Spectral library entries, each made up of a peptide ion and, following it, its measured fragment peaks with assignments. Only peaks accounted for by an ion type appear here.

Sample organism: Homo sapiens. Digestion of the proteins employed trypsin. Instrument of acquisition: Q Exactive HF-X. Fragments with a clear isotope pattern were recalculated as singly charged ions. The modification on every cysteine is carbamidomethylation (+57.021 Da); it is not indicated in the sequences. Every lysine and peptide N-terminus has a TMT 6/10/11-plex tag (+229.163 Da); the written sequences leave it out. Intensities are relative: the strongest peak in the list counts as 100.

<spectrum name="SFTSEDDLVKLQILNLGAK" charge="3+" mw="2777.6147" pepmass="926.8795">
<peak_mz>101.071 102.055 120.081 228.135 230.171 242.151 289.208 317.203 376.277 436.277 447.314 464.272 504.336 565.320 617.421 652.353 731.464 781.394 844.549 896.424 957.632 1011.451 1085.692 1124.535 1198.776 1223.604 1552.868 1556.035 1580.864 1665.954 1693.949 1768.190 1794.012 1822.006 1883.217 1907.095 1935.090 2048.180 2162.219 2275.305 2778.635</peak_mz>
<intensity>3 3 13 4 100 3 5 15 25 5 10 8 24 6 11 3 14 3 15 10 7 19 6 8 5 8 5 6 22 4 13 7 7 26 4 2 10 5 8 3 40</intensity>
<ann>"imm. Q" "imm. E" "imm. F" "int(LN)" "whole tag" "int(LQ)" "a1" "b1" "y1" "a2" "y2" "b2" "y3" "b3" "y4" "b4" "y5" "b5" "y6" "b6" "y7" "b7" "y8" "b8" "y9" "b9" "a10" "y10" "b10" "a11" "b11" "y12" "a12" "b12" "y13" "a13" "b13" "b14" "b15" "b16" "p"</ann>
</spectrum>
Assignment confidence: confident, 99%

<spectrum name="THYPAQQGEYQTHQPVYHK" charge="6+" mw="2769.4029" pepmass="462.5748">
<peak_mz>101.071 102.055 110.072 136.076 230.171 297.157 331.219 367.174 376.277 468.278 513.336 603.346 631.342 676.399 728.396 799.432 872.522 927.493 983.552 1386.675</peak_mz>
<intensity>23 9 48 97 100 6 9 9 55 46 48 14 61 26 11 32 23 7 13 14</intensity>
<ann>"imm. Q" "imm. E" "imm. H" "imm. Y" "whole tag" "int(PAQ)" "b1" "int(QTH)" "y1" "b2" "y2" "a3" "b3" "y3" "b4" "b5" "y5" "b6" "y6-NH3" "b10-H2O"</ann>
</spectrum>
Assignment confidence: confident, 99%

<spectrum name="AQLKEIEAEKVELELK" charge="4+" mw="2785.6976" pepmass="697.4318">
<peak_mz>102.055 230.171 273.213 301.208 376.277 429.267 489.361 618.404 731.488 860.531 899.610 959.599 1000.658 1028.653 1270.780 1299.833 1316.861 1470.862 1516.940 1645.983 1759.068 1828.120 2056.232 2169.316 2298.359 2486.511 2786.714</peak_mz>
<intensity>2 41 3 4 12 4 8 5 5 6 3 3 4 10 7 3 4 5 5 4 3 4 10 3 7 3 100</intensity>
<ann>"imm. E" "whole tag" "a1" "b1" "y1" "b2" "y2" "y3" "y4" "y5" "b4" "y6" "a5" "b5" "b7" "y7-NH3" "y7" "b9" "y9" "y10" "y11" "b10" "b12" "b13" "b14" "y15" "p"</ann>
</spectrum>
Assignment confidence: confident, 99%